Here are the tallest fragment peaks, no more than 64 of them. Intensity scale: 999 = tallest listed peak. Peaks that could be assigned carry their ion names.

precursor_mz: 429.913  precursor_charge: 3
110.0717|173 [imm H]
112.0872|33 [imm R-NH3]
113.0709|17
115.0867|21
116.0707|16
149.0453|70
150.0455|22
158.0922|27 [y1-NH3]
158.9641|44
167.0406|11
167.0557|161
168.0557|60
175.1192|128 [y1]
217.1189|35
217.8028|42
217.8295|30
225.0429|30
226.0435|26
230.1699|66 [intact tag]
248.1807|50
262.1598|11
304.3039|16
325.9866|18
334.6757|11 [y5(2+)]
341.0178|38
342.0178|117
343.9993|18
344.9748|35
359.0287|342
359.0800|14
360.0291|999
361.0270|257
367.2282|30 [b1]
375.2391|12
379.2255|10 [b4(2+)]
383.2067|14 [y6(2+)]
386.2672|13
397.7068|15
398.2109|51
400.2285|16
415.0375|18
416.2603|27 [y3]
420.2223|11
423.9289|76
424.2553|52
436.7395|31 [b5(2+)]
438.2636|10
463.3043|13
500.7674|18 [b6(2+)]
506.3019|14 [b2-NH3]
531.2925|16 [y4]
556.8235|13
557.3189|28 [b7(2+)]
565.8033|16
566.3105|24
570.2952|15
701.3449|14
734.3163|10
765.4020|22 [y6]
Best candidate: (tmt)-HRPHDQLR
P(correct): 99%
Elemental formula: C52[13C]4H91N20[15N]O14
Matched intensity: 18%
Cleavages seen: 7 of 7
Protein match: Atrial natriuretic peptide receptor 2 (Npr2, P16067)
Location: 948-955
Species: Rattus norvegicus

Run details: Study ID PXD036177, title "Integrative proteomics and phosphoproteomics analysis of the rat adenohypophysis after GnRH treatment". In terms of species, the sample is from Rattus norvegicus. Experimental condition: material: adenohypophysis; multiplexed conditions: negative control and GnRH (gonadorelin) treated. Protein digestion was performed with trypsin. Instrument: Q Exactive HF (fragmentation by HCD).